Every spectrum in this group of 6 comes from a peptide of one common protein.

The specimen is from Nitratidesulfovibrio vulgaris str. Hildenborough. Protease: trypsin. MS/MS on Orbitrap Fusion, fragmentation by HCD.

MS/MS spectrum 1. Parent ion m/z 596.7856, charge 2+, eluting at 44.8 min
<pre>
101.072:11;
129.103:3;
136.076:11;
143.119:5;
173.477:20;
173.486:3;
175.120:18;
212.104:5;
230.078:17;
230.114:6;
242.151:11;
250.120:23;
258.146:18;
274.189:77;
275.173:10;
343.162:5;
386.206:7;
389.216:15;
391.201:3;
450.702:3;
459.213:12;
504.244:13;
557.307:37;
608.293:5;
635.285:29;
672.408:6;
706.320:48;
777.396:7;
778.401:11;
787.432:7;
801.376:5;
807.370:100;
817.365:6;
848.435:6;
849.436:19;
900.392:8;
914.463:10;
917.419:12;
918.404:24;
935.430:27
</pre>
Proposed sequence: SGLQTAMDDVR, 0.99
Peak assignments:
<pre>
101.072:11 Imm-Q;
129.103:3 none;
136.076:11 none;
143.119:5 none;
173.477:20 none;
173.486:3 none;
175.120:18 y1;
212.104:5 int(QT-H2O);
230.078:17 none;
230.114:6 int(QT);
242.151:11 int(LQ);
250.120:23 none;
258.146:18 b3;
274.189:77 y2;
275.173:10 none;
343.162:5 none;
386.206:7 b4;
389.216:15 y3;
391.201:3 none;
450.702:3 none;
459.213:12 y8-H2O^2+;
504.244:13 y4;
557.307:37 none;
608.293:5 none;
635.285:29 y5;
672.408:6 none;
706.320:48 y6;
777.396:7 none;
778.401:11 none;
787.432:7 none;
801.376:5 none;
807.370:100 y7;
817.365:6 none;
848.435:6 none;
849.436:19 none;
900.392:8 none;
914.463:10 none;
917.419:12 y8-H2O;
918.404:24 y8-NH3;
935.430:27 y8
</pre>
Likely co-fragmented peptide: NYLEDPGIDR (2+, m/z 596.29): 391.201 is b3; 557.307 is y5; 801.376 is y7; 914.463 is y8

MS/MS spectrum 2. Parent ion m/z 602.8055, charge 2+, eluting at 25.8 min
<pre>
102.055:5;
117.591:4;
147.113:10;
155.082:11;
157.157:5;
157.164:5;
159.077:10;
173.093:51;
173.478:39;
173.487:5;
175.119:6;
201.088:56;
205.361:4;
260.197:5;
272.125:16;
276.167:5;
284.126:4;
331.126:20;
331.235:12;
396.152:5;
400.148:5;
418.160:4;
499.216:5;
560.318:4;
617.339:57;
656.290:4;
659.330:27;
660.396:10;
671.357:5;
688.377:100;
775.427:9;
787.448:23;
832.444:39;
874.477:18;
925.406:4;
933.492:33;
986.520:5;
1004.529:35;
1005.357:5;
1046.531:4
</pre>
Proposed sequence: AEATGDESIAIK, 0.99
Peak assignments:
<pre>
102.055:5 Imm-E;
117.591:4 none;
147.113:10 y1;
155.082:11 none;
157.157:5 none;
157.164:5 none;
159.077:10 none;
173.093:51 a2;
173.478:39 none;
173.487:5 none;
175.119:6 none;
201.088:56 b2;
205.361:4 none;
260.197:5 y2;
272.125:16 b3;
276.167:5 none;
284.126:4 none;
331.126:20 none;
331.235:12 y3;
396.152:5 none;
400.148:5 none;
418.160:4 none;
499.216:5 none;
560.318:4 none;
617.339:57 none;
656.290:4 none;
659.330:27 none;
660.396:10 y6;
671.357:5 none;
688.377:100 none;
775.427:9 y7;
787.448:23 none;
832.444:39 y8;
874.477:18 none;
925.406:4 none;
933.492:33 y9;
986.520:5 y10-H2O;
1004.529:35 y10;
1005.357:5 none;
1046.531:4 none
</pre>
Likely co-fragmented peptide: TGGDSVAGGTINR (2+, m/z 602.80): 159.077 is b2; 175.119 is y1; 331.126 is b4; 418.160 is b5; 560.318 is y5; 617.339 is y6; 688.377 is y7; 787.448 is y8; 874.477 is y9; 1046.531 is y11

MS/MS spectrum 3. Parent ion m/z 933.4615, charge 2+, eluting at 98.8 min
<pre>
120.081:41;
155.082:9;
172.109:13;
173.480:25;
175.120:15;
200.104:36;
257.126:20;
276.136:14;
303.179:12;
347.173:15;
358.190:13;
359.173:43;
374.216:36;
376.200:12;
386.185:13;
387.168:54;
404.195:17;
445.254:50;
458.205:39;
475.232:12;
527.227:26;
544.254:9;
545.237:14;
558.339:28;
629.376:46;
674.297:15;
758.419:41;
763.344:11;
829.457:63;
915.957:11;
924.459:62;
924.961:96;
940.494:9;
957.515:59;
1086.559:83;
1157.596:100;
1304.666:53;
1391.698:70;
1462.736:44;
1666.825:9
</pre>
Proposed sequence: QAGFASFAEQAEALAAQR, 0.99
Peak assignments:
<pre>
120.081:41 Imm-F;
155.082:9 none;
172.109:13 a2;
173.480:25 none;
175.120:15 y1;
200.104:36 b2;
257.126:20 b3;
276.136:14 int(AGF);
303.179:12 y2;
347.173:15 int(AGFA);
358.190:13 none;
359.173:43 none;
374.216:36 y3;
376.200:12 a4;
386.185:13 b4-H2O;
387.168:54 b4-NH3;
404.195:17 b4;
445.254:50 y4;
458.205:39 b5-NH3;
475.232:12 b5;
527.227:26 none;
544.254:9 b6-H2O;
545.237:14 b6-NH3;
558.339:28 y5;
629.376:46 y6;
674.297:15 none;
758.419:41 y7;
763.344:11 b8-NH3;
829.457:63 y8;
915.957:11 none;
924.459:62 p-H2O^2+;
924.961:96 p-H2O^2+ isotope;
940.494:9 y9-NH3;
957.515:59 y9;
1086.559:83 y10;
1157.596:100 y11;
1304.666:53 y12;
1391.698:70 y13;
1462.736:44 y14;
1666.825:9 y16
</pre>

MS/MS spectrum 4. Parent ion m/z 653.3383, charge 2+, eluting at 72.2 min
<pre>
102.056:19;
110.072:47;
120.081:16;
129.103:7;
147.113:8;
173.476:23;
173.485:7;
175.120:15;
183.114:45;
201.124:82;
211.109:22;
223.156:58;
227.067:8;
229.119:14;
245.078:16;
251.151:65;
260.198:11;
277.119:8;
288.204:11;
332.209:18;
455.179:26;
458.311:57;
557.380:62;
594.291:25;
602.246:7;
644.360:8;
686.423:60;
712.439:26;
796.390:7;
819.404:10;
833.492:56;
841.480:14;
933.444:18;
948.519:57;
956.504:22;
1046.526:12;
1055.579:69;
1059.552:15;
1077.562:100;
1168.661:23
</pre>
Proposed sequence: EVEDFEVGLLR, 0.99
Peak assignments:
<pre>
102.056:19 a1;
110.072:47 none;
120.081:16 Imm-F;
129.103:7 none;
147.113:8 none;
173.476:23 none;
173.485:7 none;
175.120:15 y1;
183.114:45 none;
201.124:82 a2;
211.109:22 b2-H2O;
223.156:58 none;
227.067:8 int(ED-H2O);
229.119:14 b2;
245.078:16 int(ED);
251.151:65 none;
260.198:11 none;
277.119:8 int(FE);
288.204:11 y2;
332.209:18 none;
455.179:26 b4-H2O;
458.311:57 y4;
557.380:62 y5;
594.291:25 none;
602.246:7 b5-H2O;
644.360:8 none;
686.423:60 y6;
712.439:26 none;
796.390:7 none;
819.404:10 none;
833.492:56 y7;
841.480:14 none;
933.444:18 none;
948.519:57 y8;
956.504:22 none;
1046.526:12 none;
1055.579:69 none;
1059.552:15 y9-H2O;
1077.562:100 y9;
1168.661:23 none
</pre>
Likely co-fragmented peptide: HLVDEPQNLIK (2+, m/z 653.36): 147.113 is y1; 251.151 is b2; 260.198 is y2; 594.291 is b5; 712.439 is y6; 819.404 is b7; 841.480 is y7; 933.444 is b8; 956.504 is y8; 1046.526 is b9; 1055.579 is y9; 1168.661 is y10

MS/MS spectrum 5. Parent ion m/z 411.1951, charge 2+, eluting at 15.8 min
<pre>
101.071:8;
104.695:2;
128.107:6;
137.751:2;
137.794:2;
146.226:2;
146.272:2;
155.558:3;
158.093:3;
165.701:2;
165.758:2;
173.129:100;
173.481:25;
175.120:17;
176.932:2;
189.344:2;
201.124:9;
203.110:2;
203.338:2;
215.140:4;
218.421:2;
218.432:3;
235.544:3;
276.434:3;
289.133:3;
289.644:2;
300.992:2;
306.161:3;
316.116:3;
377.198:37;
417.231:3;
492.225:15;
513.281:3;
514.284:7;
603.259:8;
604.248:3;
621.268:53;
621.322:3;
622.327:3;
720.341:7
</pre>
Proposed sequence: TVEDAMR, 0.99
Peak assignments:
<pre>
101.071:8 none;
104.695:2 none;
128.107:6 none;
137.751:2 none;
137.794:2 none;
146.226:2 none;
146.272:2 none;
155.558:3 none;
158.093:3 y1-NH3;
165.701:2 none;
165.758:2 none;
173.129:100 a2;
173.481:25 none;
175.120:17 y1;
176.932:2 none;
189.344:2 none;
201.124:9 b2;
203.110:2 none;
203.338:2 none;
215.140:4 none;
218.421:2 none;
218.432:3 none;
235.544:3 none;
276.434:3 none;
289.133:3 y2-NH3;
289.644:2 none;
300.992:2 none;
306.161:3 y2;
316.116:3 int(EDA);
377.198:37 y3;
417.231:3 none;
492.225:15 y4;
513.281:3 none;
514.284:7 none;
603.259:8 y5-H2O;
604.248:3 none;
621.268:53 y5;
621.322:3 none;
622.327:3 none;
720.341:7 y6
</pre>

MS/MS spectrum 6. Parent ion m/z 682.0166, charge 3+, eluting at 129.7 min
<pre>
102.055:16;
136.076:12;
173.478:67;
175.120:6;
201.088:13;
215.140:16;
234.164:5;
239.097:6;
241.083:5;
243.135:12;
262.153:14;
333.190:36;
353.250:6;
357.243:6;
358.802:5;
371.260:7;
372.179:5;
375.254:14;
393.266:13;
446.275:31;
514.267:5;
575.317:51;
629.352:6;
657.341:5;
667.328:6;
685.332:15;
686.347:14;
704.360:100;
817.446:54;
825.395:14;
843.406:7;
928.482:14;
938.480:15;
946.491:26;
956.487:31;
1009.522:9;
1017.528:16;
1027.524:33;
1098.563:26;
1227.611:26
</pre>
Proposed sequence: EYVGHVTGLAAEIEELASR, 0.99
Peak assignments:
<pre>
102.055:16 a1;
136.076:12 Imm-Y;
173.478:67 none;
175.120:6 y1;
201.088:13 int(AE);
215.140:16 int(EI-CO);
234.164:5 none;
239.097:6 none;
241.083:5 none;
243.135:12 int(EI);
262.153:14 y2;
333.190:36 y3;
353.250:6 none;
357.243:6 none;
358.802:5 none;
371.260:7 none;
372.179:5 int(EIE);
375.254:14 none;
393.266:13 none;
446.275:31 y4;
514.267:5 b10^2+;
575.317:51 y5;
629.352:6 none;
657.341:5 a6;
667.328:6 b6-H2O;
685.332:15 b6;
686.347:14 y6-H2O;
704.360:100 y6;
817.446:54 y7;
825.395:14 b8-H2O;
843.406:7 b8;
928.482:14 y8-H2O;
938.480:15 b9-H2O;
946.491:26 y8;
956.487:31 b9;
1009.522:9 b10-H2O;
1017.528:16 y9;
1027.524:33 b10;
1098.563:26 b11;
1227.611:26 b12
</pre>

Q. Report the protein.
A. Phosphoenolpyruvate synthase (DVU_1833, Q72B07).

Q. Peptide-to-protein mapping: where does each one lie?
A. AEATGDESIAIK (264-275), EVEDFEVGLLR (610-620), EYVGHVTGLAAEIEELASR (679-697), SGLQTAMDDVR (806-816), TVEDAMR (1163-1169), QAGFASFAEQAEALAAQR (1170-1187).

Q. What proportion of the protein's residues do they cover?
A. Sequence coverage is 7% (78 of 1191 residues).